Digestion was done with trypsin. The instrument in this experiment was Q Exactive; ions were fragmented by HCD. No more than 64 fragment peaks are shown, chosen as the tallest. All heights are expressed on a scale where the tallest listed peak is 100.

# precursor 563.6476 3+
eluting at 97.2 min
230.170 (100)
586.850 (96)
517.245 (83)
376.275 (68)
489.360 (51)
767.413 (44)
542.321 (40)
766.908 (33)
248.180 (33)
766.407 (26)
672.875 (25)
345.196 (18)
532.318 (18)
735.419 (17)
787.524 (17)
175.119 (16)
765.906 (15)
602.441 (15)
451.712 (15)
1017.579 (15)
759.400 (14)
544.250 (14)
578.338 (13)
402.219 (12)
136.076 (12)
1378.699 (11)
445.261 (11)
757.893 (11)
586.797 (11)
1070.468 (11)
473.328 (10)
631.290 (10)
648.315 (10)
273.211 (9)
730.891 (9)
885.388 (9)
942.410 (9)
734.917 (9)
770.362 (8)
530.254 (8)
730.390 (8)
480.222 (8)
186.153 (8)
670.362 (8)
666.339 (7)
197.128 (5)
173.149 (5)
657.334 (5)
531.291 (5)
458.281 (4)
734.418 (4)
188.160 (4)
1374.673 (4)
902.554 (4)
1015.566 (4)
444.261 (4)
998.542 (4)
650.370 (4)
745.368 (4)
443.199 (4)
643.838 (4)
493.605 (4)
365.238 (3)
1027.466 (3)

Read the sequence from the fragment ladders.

The precursor appears at m/z 563.6476 with charge 3+; its neutral mass is 1687.921 Da.

Starting from water plus a proton (19.018), the y series reads from the C-terminus:
y1 376.275: +357.257 = K(+229.16)
y2 489.360: +113.085 = L/I
y3 602.441: +113.081 = L/I
y5 787.524: +185.083 = maybe A + N, or G + Q; order not shown
y6 902.554: +115.030 = D
From the last y ion up to MH+: 786.37 = a stretch that the mass alone does not identify

Stepping through the b ions from the N-terminus, beginning from a proton (1.007):
b1 345.196: +344.189 = D with the terminal +229.16
b2 402.219: +57.023 = G
b3 517.245: +115.026 = D
b4 631.290: +114.045 = N

From b 631.290, y 902.554 and the neutral mass: 156.09 = R

Combined: [+229.1629]-DGDNRD[gap 185.083]LLK[+229.1629]. These steps give only the mass of each gap. Each L may be isoleucine.

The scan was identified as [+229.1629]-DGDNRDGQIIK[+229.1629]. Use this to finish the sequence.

- GQ: calculated 185.080, observed 185.083
Its calculated mass is 1687.926 Da, and the precursor gives 1687.921.

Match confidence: 99%
Peak annotations: 230.17 intact tag; 345.20 b1; 376.28 y1; 402.22 b2; 443.20 b6-NH3(2+); 451.71 b6(2+); 480.22 b7(2+); 489.36 y2; 517.25 b3; 544.25 b8(2+); 578.34 y8-NH3(2+); 586.85 y8(2+); 602.44 y3; 631.29 b4; 657.33 b10(2+); 672.88 y10(2+); 770.36 b5-NH3; 787.52 y5; 885.39 b6-NH3; 902.55 y6; 942.41 b7-NH3; 1070.47 b8-NH3